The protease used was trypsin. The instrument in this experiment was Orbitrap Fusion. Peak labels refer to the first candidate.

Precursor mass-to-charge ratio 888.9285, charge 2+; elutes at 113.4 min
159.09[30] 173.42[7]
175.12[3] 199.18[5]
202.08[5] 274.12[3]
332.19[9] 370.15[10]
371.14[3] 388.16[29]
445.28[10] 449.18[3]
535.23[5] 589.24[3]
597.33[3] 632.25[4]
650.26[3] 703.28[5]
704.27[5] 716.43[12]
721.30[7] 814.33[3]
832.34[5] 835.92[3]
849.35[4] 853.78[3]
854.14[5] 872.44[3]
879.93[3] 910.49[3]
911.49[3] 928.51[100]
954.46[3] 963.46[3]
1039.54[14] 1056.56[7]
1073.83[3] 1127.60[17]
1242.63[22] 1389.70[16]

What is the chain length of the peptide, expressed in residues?
Residue count: 16.

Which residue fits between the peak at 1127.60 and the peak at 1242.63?
gap=115.03; residue=aspartate (D); residue mass=115.03

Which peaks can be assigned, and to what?
159.09,imm. W
202.08,b2
274.12,internal SW
332.19,y3
370.15,b3-H2O
371.14,b3-NH3
388.16,b3
445.28,y4
449.18,internal WFD
535.23,b4
597.33,internal PDGTIL
632.25,b5-H2O
650.26,b5
703.28,b6-H2O
704.27,b6-NH3
716.43,y7
721.30,b6
832.34,b7-NH3
849.35,b7
879.93,prec-H2O^2
910.49,y9-H2O
911.49,y9-NH3
928.51,y9
1039.54,y10-NH3
1056.56,y10
1127.60,y11
1242.63,y12
1389.70,y13

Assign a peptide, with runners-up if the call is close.
NSWFDAQPDGTILGQK
Posterior probability: 99%

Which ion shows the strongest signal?
Identity of m/z 928.51: y9 - the last 9 residues (PDGTILGQK), charge 1+.